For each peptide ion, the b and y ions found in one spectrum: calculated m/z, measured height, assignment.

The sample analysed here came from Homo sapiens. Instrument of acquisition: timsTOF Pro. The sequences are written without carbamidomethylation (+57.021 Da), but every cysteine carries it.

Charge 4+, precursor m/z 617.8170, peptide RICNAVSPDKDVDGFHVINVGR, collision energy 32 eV
272.637:233 "b4++"
308.155:219 "b5++"
331.209:80 "y3"
397.735:142 "y7++"
401.205:164 "b7++"
430.223:281 "b3"
445.252:179 "y4"
499.780:84 "y9++"
507.245:160 "b9++"
544.266:591 "b4"
557.294:266 "y10++"
558.336:623 "y5"
606.828:197 "y11++"
615.303:999 "b5"
657.404:394 "y6"
664.341:200 "y12++"
678.340:237 "b12++"
714.372:200 "b6"
728.389:204 "y13++"
735.854:190 "b13++"
764.365:146 "b14++"
785.902:295 "y14++"
794.463:233 "y7"
801.404:423 "b7"
834.429:109 "y15++"
837.899:237 "b15++"
877.945:200 "y16++"
906.428:153 "b16++"
941.532:44 "y8"
955.963:186 "b17++"
998.553:244 "y9"
1013.483:230 "b9"
1113.580:251 "y10"
1212.648:226 "y11"

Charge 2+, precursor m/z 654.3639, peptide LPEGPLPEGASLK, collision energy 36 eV
211.144:109 "b2"
260.197:37 "y2"
340.187:37 "b3"
347.229:210 "y3"
397.208:82 "b4"
418.266:172 "y4"
475.287:307 "y5"
494.261:546 "b5"
604.330:400 "y6"
607.345:326 "b6"
701.383:999 "y7"
704.398:247 "b7"
814.467:385 "y8"
833.440:153 "b8"
890.462:116 "b9"
911.520:191 "y9"
961.499:37 "b10"
968.541:400 "y10"
1048.531:247 "b11"
1097.584:198 "y11"
1161.615:94 "b12"
1194.636:165 "y12"

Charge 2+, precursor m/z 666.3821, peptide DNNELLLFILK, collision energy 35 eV
230.077:576 "b2"
260.197:122 "y2"
344.120:398 "b3"
373.281:285 "y3"
473.163:469 "b4"
520.349:550 "y4"
586.247:617 "b5"
633.433:999 "y5"
699.331:138 "b6"
746.517:647 "y6"
812.415:347 "b7"
859.602:301 "y7"
959.483:51 "b8"
988.644:464 "y8"
1102.687:265 "y9"